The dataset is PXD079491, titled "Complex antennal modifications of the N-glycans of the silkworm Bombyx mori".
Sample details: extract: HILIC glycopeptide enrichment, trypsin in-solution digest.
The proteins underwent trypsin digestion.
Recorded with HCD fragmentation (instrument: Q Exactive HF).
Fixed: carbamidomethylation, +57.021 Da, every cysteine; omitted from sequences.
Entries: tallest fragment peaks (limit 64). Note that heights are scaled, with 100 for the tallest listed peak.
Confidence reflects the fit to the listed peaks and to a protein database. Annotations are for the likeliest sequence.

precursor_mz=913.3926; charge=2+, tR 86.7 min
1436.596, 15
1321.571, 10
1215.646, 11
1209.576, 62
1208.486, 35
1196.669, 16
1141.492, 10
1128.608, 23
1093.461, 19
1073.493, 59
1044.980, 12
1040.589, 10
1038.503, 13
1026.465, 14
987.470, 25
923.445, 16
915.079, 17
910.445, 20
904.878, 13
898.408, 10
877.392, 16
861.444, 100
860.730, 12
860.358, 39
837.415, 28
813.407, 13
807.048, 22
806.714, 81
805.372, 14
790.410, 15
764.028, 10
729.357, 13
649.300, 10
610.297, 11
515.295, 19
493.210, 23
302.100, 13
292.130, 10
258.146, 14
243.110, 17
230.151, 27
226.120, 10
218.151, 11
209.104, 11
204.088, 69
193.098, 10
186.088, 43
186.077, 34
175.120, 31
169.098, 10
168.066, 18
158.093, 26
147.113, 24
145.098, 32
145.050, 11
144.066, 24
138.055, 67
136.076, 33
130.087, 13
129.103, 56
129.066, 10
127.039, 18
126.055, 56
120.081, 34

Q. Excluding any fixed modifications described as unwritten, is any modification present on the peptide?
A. The answer is no.

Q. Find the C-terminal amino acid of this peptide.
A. Lysine, symbol K.

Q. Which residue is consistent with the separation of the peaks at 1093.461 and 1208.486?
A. The step is 115.025; aspartate (D) has residue mass 115.027 and matches it.

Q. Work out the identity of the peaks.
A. 129.103 is y1-H2O, 186.088 is b2, 860.358 is y8-NH3, 1208.486 is y11, 120.081 is Imm-F, 158.093 is a2, 147.113 is y1, 493.210 is y4, 1093.461 is y10, 243.110 is b3, 877.392 is y8, 1436.596 is y13, 130.087 is y1-NH3, 904.878 is precursor-NH3^2, 218.151 is y2, 1321.571 is y12, 649.300 is y6

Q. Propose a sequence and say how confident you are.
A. NAGFDIDSENNGVCDAK
Estimated confidence: 99%
Not ruled out: nothing close

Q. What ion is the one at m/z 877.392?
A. m/z 877.392 represents y8, namely the last 8 residues (NNGVCDAK), charge 1+.

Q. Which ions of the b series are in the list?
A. b2 and b3.